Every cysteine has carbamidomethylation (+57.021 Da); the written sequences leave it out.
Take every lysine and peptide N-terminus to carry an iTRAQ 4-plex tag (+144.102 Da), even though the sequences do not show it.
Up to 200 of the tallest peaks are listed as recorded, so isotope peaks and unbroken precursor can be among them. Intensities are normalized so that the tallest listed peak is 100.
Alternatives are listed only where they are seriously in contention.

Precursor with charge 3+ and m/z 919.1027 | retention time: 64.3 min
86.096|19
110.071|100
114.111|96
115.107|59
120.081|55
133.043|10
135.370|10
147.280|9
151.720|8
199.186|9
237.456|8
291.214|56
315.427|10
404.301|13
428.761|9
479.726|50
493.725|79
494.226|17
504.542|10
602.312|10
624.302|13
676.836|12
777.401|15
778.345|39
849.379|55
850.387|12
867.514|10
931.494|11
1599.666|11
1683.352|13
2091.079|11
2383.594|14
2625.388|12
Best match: FQQDDAHIFCAMEQIEDEIK [fairly confident]
PTMs: only the fixed ones; Matched intensity: 72%; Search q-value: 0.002; Precursor neutral mass: 2754.286 Da; Order taken from the database: F1-D5, I8-I15, E16-E18
What each peak is: 110.071 = H immonium, 114.111 = reporter ion, 493.725 = b7 2+, 115.107 = reporter ion, 291.214 = y1, 849.379 = b6, 120.081 = F immonium, 778.345 = b5, 86.096 = L/I immonium, 494.226 = b7 2+ M+1, 777.401 = y5, 404.301 = y2, 850.387 = b6 M+1, 133.043 = C(cam) immonium

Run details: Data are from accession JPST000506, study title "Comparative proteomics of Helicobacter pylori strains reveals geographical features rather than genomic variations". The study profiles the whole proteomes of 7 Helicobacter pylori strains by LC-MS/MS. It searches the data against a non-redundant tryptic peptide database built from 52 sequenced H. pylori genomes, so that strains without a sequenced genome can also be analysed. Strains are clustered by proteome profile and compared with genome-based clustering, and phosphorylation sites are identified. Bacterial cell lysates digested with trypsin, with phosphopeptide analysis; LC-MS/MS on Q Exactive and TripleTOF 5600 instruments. Recorded for this sample: organism: Helicobacter pylori. Peptides were generated by digestion with trypsin.